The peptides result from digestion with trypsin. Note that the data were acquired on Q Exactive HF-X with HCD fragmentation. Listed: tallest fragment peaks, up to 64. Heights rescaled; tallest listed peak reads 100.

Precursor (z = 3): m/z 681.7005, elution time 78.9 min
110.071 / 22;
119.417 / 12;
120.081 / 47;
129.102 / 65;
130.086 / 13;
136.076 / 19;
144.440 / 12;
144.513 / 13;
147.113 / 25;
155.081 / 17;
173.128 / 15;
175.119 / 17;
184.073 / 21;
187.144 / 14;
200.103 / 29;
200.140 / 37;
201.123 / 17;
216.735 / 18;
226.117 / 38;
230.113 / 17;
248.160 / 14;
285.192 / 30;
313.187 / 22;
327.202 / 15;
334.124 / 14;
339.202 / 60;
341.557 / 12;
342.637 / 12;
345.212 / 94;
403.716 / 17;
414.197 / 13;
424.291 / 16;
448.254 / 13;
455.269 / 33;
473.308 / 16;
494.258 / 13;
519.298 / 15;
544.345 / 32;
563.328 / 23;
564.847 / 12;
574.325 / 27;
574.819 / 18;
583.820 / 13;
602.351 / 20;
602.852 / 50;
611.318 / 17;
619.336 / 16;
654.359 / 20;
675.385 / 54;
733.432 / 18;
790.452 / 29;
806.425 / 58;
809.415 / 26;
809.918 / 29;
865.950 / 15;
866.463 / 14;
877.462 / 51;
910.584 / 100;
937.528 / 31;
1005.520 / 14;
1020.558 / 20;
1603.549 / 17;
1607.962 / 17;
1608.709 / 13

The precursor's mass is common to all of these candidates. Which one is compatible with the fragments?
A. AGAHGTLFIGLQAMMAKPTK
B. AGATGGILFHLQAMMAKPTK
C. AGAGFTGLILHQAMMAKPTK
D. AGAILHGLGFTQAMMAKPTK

AGAILHGLGFTQAMMAKPTK, choice D.

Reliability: 99%
Marked peaks:
| m/z | ion |
|---|---|
| 110.071 | imm. H |
| 120.081 | imm. F |
| 129.102 | y1-H2O |
| 130.086 | y1-NH3 |
| 147.113 | y1 |
| 200.103 | b3 |
| 200.140 | int AK |
| 230.113 | int TQ |
| 248.160 | y2 |
| 285.192 | a4 |
| 313.187 | b4 |
| 327.202 | y3-H2O |
| 334.124 | int AMM |
| 345.212 | y3 |
| 403.716 | y7 2+ |
| 473.308 | y4 |
| 494.258 | y9-H2O 2+ |
| 544.345 | y5 |
| 563.328 | b6 |
| 574.819 | b12-H2O 2+ |
| 583.820 | b12 2+ |
| 619.336 | b13 2+ |
| 675.385 | y6 |
| 733.432 | b8 |
| 790.452 | b9 |
| 806.425 | y7 |
| 809.415 | y15 2+ |
| 809.918 | y15 2+ iso1 |
| 865.950 | y16 2+ |
| 877.462 | y8 |
| 937.528 | b10 |
| 1005.520 | y9 |
| 1020.558 | b11-H2O |